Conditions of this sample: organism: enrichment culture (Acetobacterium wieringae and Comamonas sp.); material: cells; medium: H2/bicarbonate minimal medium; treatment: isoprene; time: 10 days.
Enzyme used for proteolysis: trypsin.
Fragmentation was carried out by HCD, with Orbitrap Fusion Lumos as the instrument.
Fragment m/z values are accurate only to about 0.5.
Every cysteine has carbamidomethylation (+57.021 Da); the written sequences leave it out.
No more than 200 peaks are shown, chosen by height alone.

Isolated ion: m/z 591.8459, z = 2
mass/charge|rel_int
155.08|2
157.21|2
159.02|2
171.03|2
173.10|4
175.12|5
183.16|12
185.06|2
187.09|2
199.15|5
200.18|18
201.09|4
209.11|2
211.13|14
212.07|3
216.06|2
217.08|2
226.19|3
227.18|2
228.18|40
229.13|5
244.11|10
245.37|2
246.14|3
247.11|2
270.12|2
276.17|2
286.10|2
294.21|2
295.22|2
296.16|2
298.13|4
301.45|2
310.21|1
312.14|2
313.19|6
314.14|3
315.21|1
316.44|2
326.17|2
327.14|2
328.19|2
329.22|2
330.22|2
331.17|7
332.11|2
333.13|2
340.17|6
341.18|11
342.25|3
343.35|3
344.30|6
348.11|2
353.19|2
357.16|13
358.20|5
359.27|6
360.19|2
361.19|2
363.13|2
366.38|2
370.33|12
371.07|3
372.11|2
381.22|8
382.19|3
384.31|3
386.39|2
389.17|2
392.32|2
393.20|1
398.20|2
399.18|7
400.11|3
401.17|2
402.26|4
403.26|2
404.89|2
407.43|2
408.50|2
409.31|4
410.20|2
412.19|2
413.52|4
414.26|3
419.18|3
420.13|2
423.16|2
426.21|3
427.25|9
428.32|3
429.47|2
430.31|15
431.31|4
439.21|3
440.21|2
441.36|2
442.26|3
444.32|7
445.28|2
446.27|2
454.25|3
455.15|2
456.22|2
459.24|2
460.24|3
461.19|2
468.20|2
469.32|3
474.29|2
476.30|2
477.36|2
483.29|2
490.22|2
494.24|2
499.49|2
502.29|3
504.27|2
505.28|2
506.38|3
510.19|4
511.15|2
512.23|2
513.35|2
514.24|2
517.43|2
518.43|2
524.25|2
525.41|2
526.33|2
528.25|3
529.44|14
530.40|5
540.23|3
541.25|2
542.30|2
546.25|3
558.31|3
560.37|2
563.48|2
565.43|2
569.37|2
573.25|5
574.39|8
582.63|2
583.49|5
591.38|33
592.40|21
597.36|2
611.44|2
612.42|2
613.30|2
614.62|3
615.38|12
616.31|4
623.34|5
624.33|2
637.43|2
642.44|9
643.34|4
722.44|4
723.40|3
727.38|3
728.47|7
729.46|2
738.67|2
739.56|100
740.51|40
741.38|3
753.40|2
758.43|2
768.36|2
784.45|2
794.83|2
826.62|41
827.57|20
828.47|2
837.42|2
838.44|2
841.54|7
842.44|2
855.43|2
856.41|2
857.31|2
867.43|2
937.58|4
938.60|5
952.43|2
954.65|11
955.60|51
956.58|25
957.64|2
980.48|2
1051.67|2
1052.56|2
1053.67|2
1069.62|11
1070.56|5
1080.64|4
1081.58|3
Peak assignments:
y1 +R: 175.12
y2 +A: 246.14
y3 +L: 359.27
y4 +A: 430.31
y5 +V: 529.44
y6 +L: 642.44
y7 +P: 739.56
y7++: 370.33
y8 +S: 826.62
y9 +E: 955.60
y10 +N: 1069.62
b2 +LN: 228.18
b3 +E: 357.16
b4 +S: 444.32
b7 +PLV: 753.40
y3-H2O: 341.18
y9-NH3: 938.60
b2-NH3: 211.13
b3-NH3: 340.17
b4-H2O: 426.21
b4-NH3: 427.25
a2: 200.18
y3 M+1: 360.19
b4-NH3 M+1: 428.32
y4 M+1: 431.31
b4 M+1: 445.28
y5 M+1: 530.40
y6 M+1: 643.34
y7 M+1: 740.51
y8 M+1: 827.57
y9 M+1: 956.58
y10 M+1: 1070.56
Rank 1: LNESPLVALAR
Est. probability: 0.99
Competing matches: -
Molecular formula: C52H91N15O16 | Precursor mass error: +0.4 ppm | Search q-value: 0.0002 | Precursor neutral mass: 1181.677 Da